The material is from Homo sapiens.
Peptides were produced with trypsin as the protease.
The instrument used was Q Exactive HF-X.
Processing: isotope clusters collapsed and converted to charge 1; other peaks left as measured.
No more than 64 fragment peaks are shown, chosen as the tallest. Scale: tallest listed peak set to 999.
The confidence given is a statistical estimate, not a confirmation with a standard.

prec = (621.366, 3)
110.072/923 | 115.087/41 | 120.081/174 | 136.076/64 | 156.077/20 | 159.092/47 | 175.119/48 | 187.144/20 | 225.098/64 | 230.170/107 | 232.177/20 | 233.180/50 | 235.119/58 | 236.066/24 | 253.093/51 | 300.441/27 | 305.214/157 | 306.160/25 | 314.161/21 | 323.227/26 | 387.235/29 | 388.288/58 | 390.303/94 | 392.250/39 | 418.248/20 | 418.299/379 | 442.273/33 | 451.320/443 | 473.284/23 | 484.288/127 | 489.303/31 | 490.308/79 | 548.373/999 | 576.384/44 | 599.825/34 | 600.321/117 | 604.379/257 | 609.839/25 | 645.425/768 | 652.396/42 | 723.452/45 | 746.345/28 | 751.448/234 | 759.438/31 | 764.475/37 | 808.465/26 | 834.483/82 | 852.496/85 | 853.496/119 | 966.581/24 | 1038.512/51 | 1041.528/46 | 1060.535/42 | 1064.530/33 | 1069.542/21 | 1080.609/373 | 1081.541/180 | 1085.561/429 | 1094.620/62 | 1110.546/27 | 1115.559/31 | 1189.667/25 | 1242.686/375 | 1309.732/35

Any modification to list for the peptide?
Yes, a TMTpro tag on the N-terminus and a TMTpro tag on K10.

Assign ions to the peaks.
451.320 y1 +K(+304.21), 548.373 y2 +P, 645.425 y3 +P, 418.299 b1 +(+304.21)-L, 604.379 b2 +W, 751.448 b3 +F, 852.496 b4 +T, 1080.609 b6 +LD, 764.475 y4-H2O, 1094.620 y7-NH3, 834.483 b4-H2O, 390.303 a1, 576.384 a2, 723.452 a3, 225.098 int(DH-CO), 235.119 int(HP), 253.093 int(DH), 110.072 imm(H), 120.081 imm(F), 159.092 imm(W), 305.214 tag ion

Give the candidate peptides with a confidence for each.
  (+304.21)-LWFTLDHPPK(+304.21), 99%

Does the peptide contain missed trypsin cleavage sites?
Missed cleavages: none.

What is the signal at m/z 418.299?
It is b1 at m/z 418.299: the first residue (L), charge 1+.

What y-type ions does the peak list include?
y1, y2 and y3.